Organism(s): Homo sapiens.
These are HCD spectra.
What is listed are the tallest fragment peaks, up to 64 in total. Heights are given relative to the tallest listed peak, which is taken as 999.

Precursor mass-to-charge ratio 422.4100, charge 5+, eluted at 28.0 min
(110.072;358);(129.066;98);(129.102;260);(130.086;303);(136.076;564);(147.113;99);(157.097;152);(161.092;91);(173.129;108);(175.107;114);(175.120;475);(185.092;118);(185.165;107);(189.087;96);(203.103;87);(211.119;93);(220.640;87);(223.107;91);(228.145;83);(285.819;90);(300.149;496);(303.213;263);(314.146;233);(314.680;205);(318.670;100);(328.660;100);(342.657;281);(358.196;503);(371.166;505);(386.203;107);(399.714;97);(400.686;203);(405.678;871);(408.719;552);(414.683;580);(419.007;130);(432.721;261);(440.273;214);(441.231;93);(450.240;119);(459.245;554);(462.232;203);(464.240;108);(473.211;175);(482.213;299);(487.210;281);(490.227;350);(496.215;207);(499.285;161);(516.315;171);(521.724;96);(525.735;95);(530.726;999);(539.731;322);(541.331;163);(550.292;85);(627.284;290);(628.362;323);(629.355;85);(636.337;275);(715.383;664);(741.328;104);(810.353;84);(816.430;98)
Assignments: 175.120: y1+; 303.213: y2+; 440.273: y3+; 220.640: y3++; 314.680: y5++; 715.383: y6+; 358.196: y6++; 816.430: y7+; 408.719: y7++; 459.245: y8++; 228.145: b2+; 490.227: b4+; 627.284: b5+; 314.146: b5++; 342.657: b6++; 741.328: b7+; 371.166: b7++; 414.683: b8++; 496.215: b9++; 539.731: b10++; 399.714: y7-H2O++; 450.240: y8-H2O++; 550.292: y10-H2O++; 211.119: b2-NH3+; 810.353: b8-H2O+; 405.678: b8-H2O++; 487.210: b9-H2O++; 530.726: b10-H2O++; 462.232: a4+; 419.007: parent-NH3^5; 161.092: internal TS-CO; 175.107: internal TT-CO; 185.092: internal TT-H2O; 189.087: internal TS; 203.103: internal TT; 110.072: H immonium; 136.076: Y immonium
Sequence: ARMMHGGSYSLTTSSTHKR (confidence 99%)
Monoisotopic mass: 2107.0051 Da
Source protein: Ras-related protein Rab-40B (RAB40B, Q12829)
Residues: 233-251
Species: Homo sapiens
Order taken from the database: A1-R2, S15-T16